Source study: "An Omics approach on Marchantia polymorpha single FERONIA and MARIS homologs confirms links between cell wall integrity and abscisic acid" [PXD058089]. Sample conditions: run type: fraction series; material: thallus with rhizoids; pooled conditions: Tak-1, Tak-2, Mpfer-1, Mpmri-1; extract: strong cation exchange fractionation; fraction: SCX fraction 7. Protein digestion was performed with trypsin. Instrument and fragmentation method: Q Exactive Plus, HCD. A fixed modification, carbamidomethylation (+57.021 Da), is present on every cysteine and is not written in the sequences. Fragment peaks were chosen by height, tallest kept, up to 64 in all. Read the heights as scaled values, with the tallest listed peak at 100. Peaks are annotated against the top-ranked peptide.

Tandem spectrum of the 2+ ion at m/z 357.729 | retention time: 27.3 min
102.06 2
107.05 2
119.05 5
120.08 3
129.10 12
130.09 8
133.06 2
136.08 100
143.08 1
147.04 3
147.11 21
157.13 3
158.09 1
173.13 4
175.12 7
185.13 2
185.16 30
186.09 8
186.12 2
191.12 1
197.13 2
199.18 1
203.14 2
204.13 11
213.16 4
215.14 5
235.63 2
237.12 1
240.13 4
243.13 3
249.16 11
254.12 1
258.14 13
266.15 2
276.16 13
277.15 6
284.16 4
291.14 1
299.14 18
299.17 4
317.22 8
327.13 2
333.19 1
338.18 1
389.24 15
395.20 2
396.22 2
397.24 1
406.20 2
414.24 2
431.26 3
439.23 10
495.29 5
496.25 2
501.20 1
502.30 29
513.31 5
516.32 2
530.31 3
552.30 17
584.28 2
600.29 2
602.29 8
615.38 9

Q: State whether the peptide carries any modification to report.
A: Modifications to report: none.

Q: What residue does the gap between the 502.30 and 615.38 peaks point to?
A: Gap: 113.08 | Match: leucine or isoleucine (L/I) | Residue mass: 113.08

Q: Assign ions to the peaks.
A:
m/z 129.10: y1-H2O
m/z 130.09: y1-NH3
m/z 147.11: y1
m/z 185.16: a2
m/z 186.12: y2-H2O
m/z 204.13: y2
m/z 213.16: b2
m/z 299.17: int IAN
m/z 317.22: y3
m/z 414.24: y4-NH3
m/z 431.26: y4
m/z 502.30: y5
m/z 615.38: y6

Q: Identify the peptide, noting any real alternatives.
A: VIANLGK - 0.99